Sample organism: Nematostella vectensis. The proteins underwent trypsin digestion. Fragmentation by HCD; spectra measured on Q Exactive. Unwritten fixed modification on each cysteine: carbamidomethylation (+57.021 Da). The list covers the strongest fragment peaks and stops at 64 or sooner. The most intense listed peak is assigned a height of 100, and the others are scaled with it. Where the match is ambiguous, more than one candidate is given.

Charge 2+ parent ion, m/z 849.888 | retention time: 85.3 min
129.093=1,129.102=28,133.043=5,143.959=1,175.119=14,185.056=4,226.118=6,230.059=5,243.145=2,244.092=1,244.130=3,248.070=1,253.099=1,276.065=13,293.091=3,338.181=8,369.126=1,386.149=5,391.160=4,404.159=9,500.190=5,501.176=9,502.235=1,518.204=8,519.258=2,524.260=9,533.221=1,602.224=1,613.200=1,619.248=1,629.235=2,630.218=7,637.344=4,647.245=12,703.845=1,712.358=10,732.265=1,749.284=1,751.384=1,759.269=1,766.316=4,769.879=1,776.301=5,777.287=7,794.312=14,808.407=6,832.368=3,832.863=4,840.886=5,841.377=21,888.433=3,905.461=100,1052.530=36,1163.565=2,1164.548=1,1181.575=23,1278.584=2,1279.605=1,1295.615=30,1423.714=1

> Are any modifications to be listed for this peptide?
Modifications to report: none.

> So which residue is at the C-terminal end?
The residue is arginine (R).

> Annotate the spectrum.
905.461 → y7
1052.530 → y8
1295.615 → y10
1181.575 → y9
841.377 → precursor-NH3++
794.312 → b6
175.119 → y1
276.065 → b2
647.245 → b5
712.358 → y11++
501.176 → b4-NH3
404.159 → b3
524.260 → y3
518.204 → b4
338.181 → y2
777.287 → b6-NH3
630.218 → b5-NH3
808.407 → y6
840.886 → precursor-H2O++
133.043 → a1
386.149 → b3-H2O
500.190 → b4-H2O
776.301 → b6-H2O
637.344 → y4
391.160 → internal-NEF
766.316 → a6
244.130 → internal-DK
888.433 → y7-NH3
1278.584 → y10-NH3
243.145 → internal-KN
1163.565 → y9-H2O
629.235 → b5-H2O
519.258 → internal-KNEF
1164.548 → y9-NH3
248.070 → a2
244.092 → internal-NE
703.845 → y11-NH3++
1423.714 → y11
751.384 → y5
619.248 → a5
769.879 → y12++

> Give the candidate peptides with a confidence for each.
CDKNEFPGNLWYR (0.99)